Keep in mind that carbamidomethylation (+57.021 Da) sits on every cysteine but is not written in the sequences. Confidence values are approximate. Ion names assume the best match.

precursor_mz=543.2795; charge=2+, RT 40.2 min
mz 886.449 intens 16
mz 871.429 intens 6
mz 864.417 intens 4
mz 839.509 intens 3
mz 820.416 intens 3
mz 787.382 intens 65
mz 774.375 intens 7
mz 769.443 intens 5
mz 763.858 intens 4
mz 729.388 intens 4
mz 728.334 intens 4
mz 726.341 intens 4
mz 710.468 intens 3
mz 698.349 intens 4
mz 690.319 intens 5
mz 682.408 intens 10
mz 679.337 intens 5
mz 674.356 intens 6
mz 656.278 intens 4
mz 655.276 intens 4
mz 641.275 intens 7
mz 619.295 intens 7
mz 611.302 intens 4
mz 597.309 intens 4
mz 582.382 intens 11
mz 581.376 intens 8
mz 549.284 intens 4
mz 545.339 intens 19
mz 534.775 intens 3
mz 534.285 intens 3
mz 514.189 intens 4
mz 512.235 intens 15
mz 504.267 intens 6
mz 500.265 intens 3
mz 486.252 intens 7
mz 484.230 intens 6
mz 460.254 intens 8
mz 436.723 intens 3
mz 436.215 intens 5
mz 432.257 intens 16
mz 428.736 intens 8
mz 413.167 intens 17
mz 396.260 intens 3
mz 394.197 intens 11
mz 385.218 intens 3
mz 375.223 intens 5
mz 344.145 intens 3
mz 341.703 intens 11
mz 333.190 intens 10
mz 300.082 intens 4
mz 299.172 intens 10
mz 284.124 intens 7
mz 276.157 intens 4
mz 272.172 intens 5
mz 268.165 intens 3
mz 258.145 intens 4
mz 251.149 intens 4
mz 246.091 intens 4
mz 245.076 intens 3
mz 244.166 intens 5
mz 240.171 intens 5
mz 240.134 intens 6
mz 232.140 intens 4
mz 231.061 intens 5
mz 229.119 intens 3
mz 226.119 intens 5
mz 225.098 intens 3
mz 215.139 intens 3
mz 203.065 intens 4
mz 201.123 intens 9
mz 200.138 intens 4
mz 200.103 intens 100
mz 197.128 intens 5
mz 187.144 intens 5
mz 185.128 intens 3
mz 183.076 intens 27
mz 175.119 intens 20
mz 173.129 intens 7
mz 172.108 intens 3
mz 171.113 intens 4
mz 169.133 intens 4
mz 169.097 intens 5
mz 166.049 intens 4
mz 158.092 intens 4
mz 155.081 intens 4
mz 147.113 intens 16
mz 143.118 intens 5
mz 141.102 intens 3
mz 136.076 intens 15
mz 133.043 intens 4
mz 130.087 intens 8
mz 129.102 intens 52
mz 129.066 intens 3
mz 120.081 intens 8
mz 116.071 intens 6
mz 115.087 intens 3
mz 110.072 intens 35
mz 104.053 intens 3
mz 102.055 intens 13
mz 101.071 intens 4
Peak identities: {"101.071": "imm(Q)", "102.055": "imm(E)", "129.102": "y(1)-H2O+", "130.087": "y(1)-NH3+", "147.113": "y(1)+", "172.108": "a(2)+", "183.076": "b(2)-NH3+", "200.103": "b(2)+", "258.145": "y(2)-H2O+", "268.165": "internal VPA", "276.157": "y(2)+", "284.124": "internal PAD", "299.172": "b(3)+", "344.145": "internal DEV", "375.223": "y(3)+", "394.197": "y(7)++", "413.167": "internal PADE", "486.252": "y(4)-H2O+", "504.267": "y(4)+", "512.235": "internal PADEV", "619.295": "y(5)+", "641.275": "internal PADEVE", "787.382": "y(7)+", "886.449": "y(8)+"}
Call: AQVPADEVEK, probability 99%
Mods: none; Chemical formula: C46H76N12O18; Calculated monoisotopic mass: 1084.5401 Da; Mass error: +4.0 ppm; Intensity explained: 48%; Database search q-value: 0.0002; Measured neutral mass: 1084.544 Da; Stretches of unproven order: A1-Q2, P4-A5

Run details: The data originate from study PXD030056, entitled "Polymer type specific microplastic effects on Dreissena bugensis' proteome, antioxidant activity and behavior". This sample is of Dreissena rostriformis bugensis origin. Conditions of this sample: material: digestive gland. Peptides were produced with trypsin as the protease. The measurements were made on Q Exactive HF-X.